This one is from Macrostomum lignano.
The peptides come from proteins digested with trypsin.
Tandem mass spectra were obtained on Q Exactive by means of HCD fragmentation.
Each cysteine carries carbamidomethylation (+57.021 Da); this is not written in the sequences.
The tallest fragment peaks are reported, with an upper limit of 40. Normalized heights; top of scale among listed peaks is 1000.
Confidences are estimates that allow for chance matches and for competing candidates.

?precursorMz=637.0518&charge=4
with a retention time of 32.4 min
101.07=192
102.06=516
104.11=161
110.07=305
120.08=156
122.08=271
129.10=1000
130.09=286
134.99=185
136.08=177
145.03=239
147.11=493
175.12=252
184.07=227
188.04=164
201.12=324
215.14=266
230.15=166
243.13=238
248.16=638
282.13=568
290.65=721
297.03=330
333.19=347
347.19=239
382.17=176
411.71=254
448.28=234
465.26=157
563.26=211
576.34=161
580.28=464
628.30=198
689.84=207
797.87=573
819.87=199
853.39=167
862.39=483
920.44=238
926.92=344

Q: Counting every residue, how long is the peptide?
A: Length: 22 residues.

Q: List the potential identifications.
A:
#1 KAQHDLEESEERADMAEQSLTK (99%)

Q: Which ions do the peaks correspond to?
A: [(129.10, "y1-H2O"), (290.65, "b5++"), (248.16, "y2"), (797.87, "y14++"), (282.13, "b5-NH3++"), (102.06, "immonium E"), (147.11, "y1"), (862.39, "y15++"), (580.28, "b5"), (926.92, "y16++"), (201.12, "int(SL)"), (110.07, "immonium H"), (130.09, "y1-NH3"), (215.14, "int(LT)"), (411.71, "b7++"), (347.19, "b6++"), (243.13, "int(LE)"), (448.28, "y4"), (563.26, "b5-NH3"), (689.84, "y12++"), (819.87, "b14++"), (101.07, "immonium Q"), (853.39, "y15-H2O++"), (230.15, "y2-H2O"), (576.34, "y5"), (465.26, "b4")]

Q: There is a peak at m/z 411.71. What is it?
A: The annotation at m/z 411.71 is b7++, which stands for the first 7 residues (KAQHDLE), charge 2+.

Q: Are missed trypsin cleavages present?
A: Cleavage did not occur after K1 and R12; the total is 2.